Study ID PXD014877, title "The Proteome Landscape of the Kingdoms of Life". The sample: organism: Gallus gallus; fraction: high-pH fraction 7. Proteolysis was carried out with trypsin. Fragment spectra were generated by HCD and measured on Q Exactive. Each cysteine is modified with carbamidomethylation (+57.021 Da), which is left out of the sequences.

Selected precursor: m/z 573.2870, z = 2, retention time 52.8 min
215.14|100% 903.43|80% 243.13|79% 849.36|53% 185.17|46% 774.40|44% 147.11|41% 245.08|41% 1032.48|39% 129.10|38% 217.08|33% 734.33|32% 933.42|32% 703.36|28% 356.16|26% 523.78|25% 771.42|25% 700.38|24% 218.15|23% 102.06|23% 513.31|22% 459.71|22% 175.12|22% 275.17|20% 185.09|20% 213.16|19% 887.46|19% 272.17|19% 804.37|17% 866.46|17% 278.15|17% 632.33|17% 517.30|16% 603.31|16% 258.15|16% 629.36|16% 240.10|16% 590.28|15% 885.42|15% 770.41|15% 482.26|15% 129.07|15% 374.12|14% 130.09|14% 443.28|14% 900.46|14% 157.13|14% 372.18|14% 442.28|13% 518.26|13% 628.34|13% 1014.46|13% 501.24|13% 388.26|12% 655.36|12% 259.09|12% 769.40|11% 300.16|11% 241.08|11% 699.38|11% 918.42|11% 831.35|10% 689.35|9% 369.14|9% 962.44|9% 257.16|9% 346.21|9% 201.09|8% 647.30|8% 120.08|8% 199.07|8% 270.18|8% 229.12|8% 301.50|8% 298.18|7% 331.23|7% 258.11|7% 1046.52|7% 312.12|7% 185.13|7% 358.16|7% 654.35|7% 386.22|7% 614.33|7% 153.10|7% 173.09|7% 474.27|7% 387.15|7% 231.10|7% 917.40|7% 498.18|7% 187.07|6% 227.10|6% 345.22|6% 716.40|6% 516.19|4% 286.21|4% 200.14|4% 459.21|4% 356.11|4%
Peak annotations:
immonium E: 102.06
y1-H2O: 129.10
y1-NH3: 130.09
y1: 147.11
a2: 215.14
b2: 243.13
y2-H2O: 257.16
int. AAD: 258.11
y2-NH3: 258.15
y2: 275.17
b3: 372.18
int. EAAD: 387.15
y3: 388.26
y4: 517.30
y5-H2O: 614.33
y5: 632.33
y6: 703.36
y7: 774.40
y8-H2O: 885.42
y8: 903.43
y9-H2O: 1014.46
y9: 1032.48
Assignment: IEEAADELQK
Confidence: 99%
Modified residues: none | Formula: C48H80N12O20 | Theoretical neutral mass: 1144.5612 Da | Precursor error: -1.5 ppm | Cleavages seen: 9 of 9 | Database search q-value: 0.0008 | From protein: ARF GTPase 4 (ARF4, A0A8V1A1Y1) | Taxon: Gallus gallus | Precursor neutral mass: 1144.559 Da | Residues whose order the peaks leave open: none